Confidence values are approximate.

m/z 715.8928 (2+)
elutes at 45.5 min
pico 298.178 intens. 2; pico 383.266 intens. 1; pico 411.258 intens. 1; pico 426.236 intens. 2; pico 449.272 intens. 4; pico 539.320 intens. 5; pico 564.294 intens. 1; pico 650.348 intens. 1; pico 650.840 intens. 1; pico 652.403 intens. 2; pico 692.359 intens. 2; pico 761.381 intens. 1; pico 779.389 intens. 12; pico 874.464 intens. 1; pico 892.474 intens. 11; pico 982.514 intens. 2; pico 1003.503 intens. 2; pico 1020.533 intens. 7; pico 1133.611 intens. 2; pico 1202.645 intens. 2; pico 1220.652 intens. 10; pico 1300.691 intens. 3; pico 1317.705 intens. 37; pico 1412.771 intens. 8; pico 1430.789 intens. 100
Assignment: LPSLQLSQDSSKK
Confidence: 0.99
Modified residues: none | Monoisotopic mass: 1429.7777 Da | Explained intensity: 96% | Cleavages seen: 9 of 12 | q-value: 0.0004 | Termini: one end was not made by the enzyme
Peak identities: [(449.272, "y4"), (564.294, "y5"), (692.359, "y6"), (779.389, "y7"), (892.474, "y8"), (1020.533, "y9"), (1133.611, "y10"), (1220.652, "y11"), (1317.705, "y12"), (298.178, "b3"), (411.258, "b4"), (539.320, "b5"), (652.403, "b6"), (982.514, "b9"), (761.381, "y7-H2O"), (874.464, "y8-H2O"), (1003.503, "y9-NH3"), (1202.645, "y11-H2O"), (1300.691, "y12-NH3"), (650.348, "y12-H2O(2+)"), (650.840, "y12-NH3(2+)"), (383.266, "a4"), (1430.789, "p"), (426.236, "internal PSLQ")]

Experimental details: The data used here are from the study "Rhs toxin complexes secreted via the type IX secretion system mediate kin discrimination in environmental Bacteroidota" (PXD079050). Derived from Chryseobacterium nematophagum. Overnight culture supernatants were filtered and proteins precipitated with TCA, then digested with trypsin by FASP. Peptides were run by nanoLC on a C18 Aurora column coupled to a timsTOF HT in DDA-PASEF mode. Experimental condition: material: culture supernatant (secreted proteins); genotype: wild type; time: overnight culture; extract: TCA precipitation. The peptides result from digestion with trypsin. The instrument was timsTOF HT.